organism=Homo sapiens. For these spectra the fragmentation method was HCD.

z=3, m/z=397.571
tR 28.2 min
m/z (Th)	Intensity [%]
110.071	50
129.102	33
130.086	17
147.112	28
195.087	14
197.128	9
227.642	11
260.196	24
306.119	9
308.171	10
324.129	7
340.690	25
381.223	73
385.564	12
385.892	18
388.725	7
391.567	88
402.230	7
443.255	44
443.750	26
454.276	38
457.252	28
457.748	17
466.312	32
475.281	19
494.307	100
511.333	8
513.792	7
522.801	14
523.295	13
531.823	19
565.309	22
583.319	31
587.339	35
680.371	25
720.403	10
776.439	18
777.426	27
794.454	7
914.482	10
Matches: {"QIRLPEGHLK": 0.99}
PTMs: none
Molecular formula: C53H91N17O14
Calculated monoisotopic mass: 1189.6931 Da
Matched intensity: 80%
Bond coverage: 8 of 9
From protein: Heat shock 70 kDa protein 12A (HSPA12A, O43301)
Taxon: Homo sapiens
Measured neutral mass: 1189.691 Da
Assigned peaks: 147.11 [y1], 260.20 [y2], 454.28 [y4], 227.64 [y4^2], 583.32 [y5], 680.37 [y6], 340.69 [y6^2], 475.28 [y8^2], 531.82 [y9^2], 511.33 [b4], 794.45 [b7], 522.80 [b9^2], 129.10 [y1-18], 130.09 [y1-17], 565.31 [y5-18], 381.22 [b3-17], 494.31 [b4-17], 720.40 [b6-17], 776.44 [b7-18], 777.43 [b7-17], 388.73 [b7-18^2], 914.48 [b8-17], 457.25 [b8-18^2], 457.75 [b8-17^2], 513.79 [b9-18^2], 391.57 [prec-18^3], 195.09 [GH internal], 306.12 [EGH-18 internal], 308.17 [GHL internal], 324.13 [EGH internal], 110.07 [imm H]